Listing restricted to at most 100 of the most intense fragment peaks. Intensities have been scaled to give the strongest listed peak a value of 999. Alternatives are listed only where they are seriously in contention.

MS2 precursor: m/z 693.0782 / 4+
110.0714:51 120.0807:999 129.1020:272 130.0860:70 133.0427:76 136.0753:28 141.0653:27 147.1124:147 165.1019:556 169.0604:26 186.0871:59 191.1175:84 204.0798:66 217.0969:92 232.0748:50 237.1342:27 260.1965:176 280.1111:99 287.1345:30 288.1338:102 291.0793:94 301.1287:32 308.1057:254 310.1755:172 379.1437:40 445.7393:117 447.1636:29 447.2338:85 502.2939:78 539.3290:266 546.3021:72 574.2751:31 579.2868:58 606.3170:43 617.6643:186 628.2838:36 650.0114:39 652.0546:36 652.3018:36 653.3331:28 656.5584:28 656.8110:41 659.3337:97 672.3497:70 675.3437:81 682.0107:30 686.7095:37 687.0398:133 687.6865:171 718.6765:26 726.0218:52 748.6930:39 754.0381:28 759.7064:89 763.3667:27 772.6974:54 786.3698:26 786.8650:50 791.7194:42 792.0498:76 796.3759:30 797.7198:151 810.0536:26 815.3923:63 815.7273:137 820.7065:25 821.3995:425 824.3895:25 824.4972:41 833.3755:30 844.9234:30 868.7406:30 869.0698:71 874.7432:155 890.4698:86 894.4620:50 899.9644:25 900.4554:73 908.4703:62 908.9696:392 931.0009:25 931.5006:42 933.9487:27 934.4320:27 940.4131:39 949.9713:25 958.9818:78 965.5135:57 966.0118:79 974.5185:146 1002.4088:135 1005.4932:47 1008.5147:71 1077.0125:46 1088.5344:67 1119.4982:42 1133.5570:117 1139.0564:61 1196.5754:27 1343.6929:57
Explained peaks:
- 147.1124: y1 +K
- 310.1755: y2 +Y
- 447.2338: y3 +H
- 546.3021: y4 +V
- 675.3437: y5 +E
- 890.4698: y7 +SK
- 445.7393: y7++
- 1005.4932: y8 +D
- 1133.5570: y10 +GA
- 1343.6929: y12 +PI
- 672.3497: y12++
- 894.4620: y15++ +C[Carbamidomethyl]RK
- 958.9818: y16++ +E
- 1008.5147: y17++ +V
- 1088.5344: y18++ +C[Carbamidomethyl]
- 726.0218: y18+++
- 1139.0564: y19++ +T
- 759.7064: y19+++
- 797.7198: y20+++ +N
- 821.3995: y21+++ +A
- 874.7432: y22+++ +C[Carbamidomethyl]
- 308.1057: b2 +FC[Carbamidomethyl]
- 379.1437: b3 +A
- 940.4131: b16++
- 820.7065: b21+++
- 129.1020: y1-H2O
- 130.0860: y1-NH3
- 949.9713: y16-H2O++
- 280.1111: a2
- 186.0871: int AN
- 204.0798: int C[Carbamidomethyl]A-CO
- 232.0748: int C[Carbamidomethyl]A
- 237.1342: int VH
- 287.1345: int ANT
- 301.1287: int HY
- 447.1636: int C[Carbamidomethyl]ANT
- 574.2751: int EC[Carbamidomethyl]RK
- 110.0714: Imm-H
- 120.0807: Imm-F
- 133.0427: Imm-C(cam)
- 136.0753: Imm-Y
Best candidate: FC[Carbamidomethyl]ANTC[Carbamidomethyl]VEC[Carbamidomethyl]RKPIGADSKEVHYK
ID confidence: near certain
Elemental formula: C117H185N35O37S3
Calculated monoisotopic mass: 2768.2833 Da
Precursor mass error: +0.2 ppm
Explained intensity: 50%
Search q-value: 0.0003
Protein's organism: Homo sapiens
Residues whose order the peaks leave open: C9-K11, P12-I13, G14-A15, S17-K18

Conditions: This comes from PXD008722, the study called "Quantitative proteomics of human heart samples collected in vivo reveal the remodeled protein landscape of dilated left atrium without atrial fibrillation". Sample source (organism): Homo sapiens. The sample: material: right atrium biopsy; clinical group: mitral valve regurgitation; fraction: 11. Digestion of the proteins employed trypsin. Spectra from Q Exactive, fragmentation method HCD.